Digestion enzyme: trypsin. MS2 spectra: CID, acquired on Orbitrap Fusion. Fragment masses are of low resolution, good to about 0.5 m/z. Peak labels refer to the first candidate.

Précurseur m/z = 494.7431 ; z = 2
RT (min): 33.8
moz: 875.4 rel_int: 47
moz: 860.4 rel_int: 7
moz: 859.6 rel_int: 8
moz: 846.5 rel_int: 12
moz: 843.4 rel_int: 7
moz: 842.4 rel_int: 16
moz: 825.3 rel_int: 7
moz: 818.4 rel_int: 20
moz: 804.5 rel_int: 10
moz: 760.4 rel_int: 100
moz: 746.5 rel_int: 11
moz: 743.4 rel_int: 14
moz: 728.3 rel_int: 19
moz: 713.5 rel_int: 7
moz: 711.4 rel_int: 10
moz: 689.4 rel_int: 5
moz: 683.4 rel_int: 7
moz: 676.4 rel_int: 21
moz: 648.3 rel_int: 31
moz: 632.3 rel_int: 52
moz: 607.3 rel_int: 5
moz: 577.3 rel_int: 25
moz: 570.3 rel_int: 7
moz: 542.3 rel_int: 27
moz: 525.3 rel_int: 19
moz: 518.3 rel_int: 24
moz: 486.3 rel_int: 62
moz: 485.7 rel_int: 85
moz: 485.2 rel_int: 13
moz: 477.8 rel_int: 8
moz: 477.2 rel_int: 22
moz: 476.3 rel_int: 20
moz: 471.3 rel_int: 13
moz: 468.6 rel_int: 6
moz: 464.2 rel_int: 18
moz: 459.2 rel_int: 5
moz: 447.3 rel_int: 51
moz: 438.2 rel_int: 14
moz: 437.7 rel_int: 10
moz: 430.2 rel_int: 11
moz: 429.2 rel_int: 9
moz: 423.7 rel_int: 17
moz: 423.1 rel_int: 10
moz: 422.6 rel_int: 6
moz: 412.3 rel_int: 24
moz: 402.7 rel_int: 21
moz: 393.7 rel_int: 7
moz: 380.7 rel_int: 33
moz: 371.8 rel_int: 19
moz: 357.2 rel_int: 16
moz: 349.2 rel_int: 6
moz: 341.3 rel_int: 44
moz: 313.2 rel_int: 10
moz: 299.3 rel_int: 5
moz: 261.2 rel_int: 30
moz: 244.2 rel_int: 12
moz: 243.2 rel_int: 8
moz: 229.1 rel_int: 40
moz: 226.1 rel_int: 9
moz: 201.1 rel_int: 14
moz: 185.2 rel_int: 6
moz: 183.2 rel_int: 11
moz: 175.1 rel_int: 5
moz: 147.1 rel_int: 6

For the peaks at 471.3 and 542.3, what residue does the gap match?
For a gap of 71.0, the match is alanine (A), with residue mass 71.0.

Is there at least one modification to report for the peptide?
Nope.

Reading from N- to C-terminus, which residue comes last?
K = lysine.

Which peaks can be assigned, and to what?
147.1 = y1 +K; 261.2 = y2 +N; 447.3 = y3 +W; 518.3 = y4 +A; 632.3 = y5 +N; 760.4 = y6 +Q; 380.7 = y6^2+; 875.4 = y7 +D; 438.2 = y7^2+; 229.1 = b2 +ID; 357.2 = b3 +Q; 471.3 = b4 +N; 542.3 = b5 +A; 728.3 = b6 +W; 842.4 = b7 +N; 243.2 = y2-18; 244.2 = y2-17; 429.2 = y3-18; 430.2 = y3-17; 743.4 = y6-17; 525.3 = b5-17; 825.3 = b7-17; 201.1 = a2; 485.7 = prec-18^2+; 843.4 = b7 isotope

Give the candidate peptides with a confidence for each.
IDQNAWNK
Confidence: near certain, 99%
Next best: none found

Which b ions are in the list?
b2, b3, b4, b5, b6 and b7.

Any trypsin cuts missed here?
Missed cleavages: none.

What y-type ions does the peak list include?
y1, y2, y3, y4, y5, y6 and y7.

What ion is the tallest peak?
At m/z 760.4: y6, corresponding to the last 6 residues (QNAWNK), charge 1+.